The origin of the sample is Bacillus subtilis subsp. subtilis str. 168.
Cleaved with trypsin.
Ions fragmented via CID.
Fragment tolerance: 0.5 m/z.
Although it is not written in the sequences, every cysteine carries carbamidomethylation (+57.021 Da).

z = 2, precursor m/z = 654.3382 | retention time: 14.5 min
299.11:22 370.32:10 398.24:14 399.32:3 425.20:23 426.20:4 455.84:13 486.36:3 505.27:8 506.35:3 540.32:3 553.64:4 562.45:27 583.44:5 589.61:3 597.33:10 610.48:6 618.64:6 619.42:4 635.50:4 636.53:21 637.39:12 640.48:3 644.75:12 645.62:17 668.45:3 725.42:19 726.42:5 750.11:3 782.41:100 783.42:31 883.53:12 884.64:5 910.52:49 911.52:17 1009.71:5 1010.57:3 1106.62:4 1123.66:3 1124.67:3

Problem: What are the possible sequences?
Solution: AINVKGGAGDYSR
Assignment confidence: 0.99

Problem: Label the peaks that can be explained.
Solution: y3 +YSR (425.20), y4 +D (540.32), y5 +G (597.33), y6 +A (668.45), y7 +G (725.42), y8 +G (782.41), y9 +K (910.52), y9++ (455.84), y10 +V (1009.71), y10++ (505.27), y11 +N (1123.66), y11++ (562.45), b3 +AIN (299.11), b4 +V (398.24), b6 +KG (583.44), b7 +G (640.48), b10 +AGD (883.53), y11-NH3 (1106.62), a4 (370.32), parent-H2O++ (645.62), b4 isotope (399.32), y3 isotope (426.20), y7 isotope (726.42), y8 isotope (783.42), b10 isotope (884.64), y9 isotope (911.52), y10 isotope (1010.57)

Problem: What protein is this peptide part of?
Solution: Aspartate--tRNA(Asp/Asn) ligase (aspS, O32038), residues 326 to 338.

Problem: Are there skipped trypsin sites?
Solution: Missed cleavages: 1; C-terminal to K5.

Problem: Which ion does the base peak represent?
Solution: Identity of m/z 782.41: y8 - the last 8 residues (GGAGDYSR), charge 1+.